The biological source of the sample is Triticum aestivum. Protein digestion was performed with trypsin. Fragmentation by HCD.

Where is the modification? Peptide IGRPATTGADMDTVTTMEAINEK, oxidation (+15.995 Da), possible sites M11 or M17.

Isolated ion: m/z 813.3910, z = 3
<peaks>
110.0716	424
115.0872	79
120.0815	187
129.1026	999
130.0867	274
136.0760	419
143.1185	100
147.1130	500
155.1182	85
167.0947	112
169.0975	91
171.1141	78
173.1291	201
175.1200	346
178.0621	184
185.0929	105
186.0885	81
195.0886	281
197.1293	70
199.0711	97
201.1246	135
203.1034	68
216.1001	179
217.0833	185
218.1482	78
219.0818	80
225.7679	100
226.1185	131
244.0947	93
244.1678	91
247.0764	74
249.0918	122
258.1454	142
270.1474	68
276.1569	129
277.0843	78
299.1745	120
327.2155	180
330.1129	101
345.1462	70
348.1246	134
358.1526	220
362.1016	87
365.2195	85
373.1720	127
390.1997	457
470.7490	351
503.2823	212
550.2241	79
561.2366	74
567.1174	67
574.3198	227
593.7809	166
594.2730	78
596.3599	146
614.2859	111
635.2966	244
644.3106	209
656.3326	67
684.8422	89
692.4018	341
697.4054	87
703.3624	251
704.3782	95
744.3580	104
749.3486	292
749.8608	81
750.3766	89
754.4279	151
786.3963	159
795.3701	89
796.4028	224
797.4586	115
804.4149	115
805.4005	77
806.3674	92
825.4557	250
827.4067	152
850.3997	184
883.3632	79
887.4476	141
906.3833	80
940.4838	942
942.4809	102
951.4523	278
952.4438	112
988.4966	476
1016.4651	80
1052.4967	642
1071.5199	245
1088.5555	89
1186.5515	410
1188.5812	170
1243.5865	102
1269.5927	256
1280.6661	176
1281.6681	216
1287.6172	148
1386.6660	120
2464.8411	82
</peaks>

The modified site is M17, giving IGRPATTGADMDTVTTM(ox)EAINEK. The ion evidence from y8 at 951.4523, y9 at 1052.4967 and b12 at 1186.5515 matches a modified M17 and not a modification on M11.

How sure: firm
Annotated peaks: y1-H2O at 129.10; b10 at 940.48; y9 at 1052.50; y1 at 147.11; y9-CH4SO at 988.50; y3 at 390.20; b12 at 1186.55; b10++ at 470.75; y8 at 951.45; y1-NH3 at 130.09; b13-H2O at 1269.59; y6 at 703.36; b9 at 825.46; b11 at 1071.52; b13-H2O++ at 635.30; y5 at 574.32; y4 at 503.28; b13++ at 644.31; int. TV-CO at 173.13; int. DT at 217.08; y7 at 850.40; b3 at 327.22; int. NE-CO at 216.10; b12++ at 593.78; y7-CH4SO at 786.40; b8 at 754.43; b13 at 1287.62; b6 at 596.36; y2-H2O at 258.15; y8-CH4SO at 887.45; int. TV at 201.12; int. MDT at 348.12; y2 at 276.16; y3-NH3 at 373.17; int. TM(ox) at 249.09; int. AIN at 299.17; b14 at 1386.67; int. TT-H2O at 185.09; b15++ at 744.36; int. MDT-H2O at 330.11; a2 at 143.12; int. DT-H2O at 199.07; int. NE at 244.09; int. PA at 169.10; b14-H2O++ at 684.84; b7 at 697.41; int. DMD at 362.10; b20-NH3++ at 1016.47; int. DM-CO at 219.08; int. M(ox)E at 277.08; b2 at 171.11; int. DM at 247.08; int. PAT at 270.15; int. TT at 203.10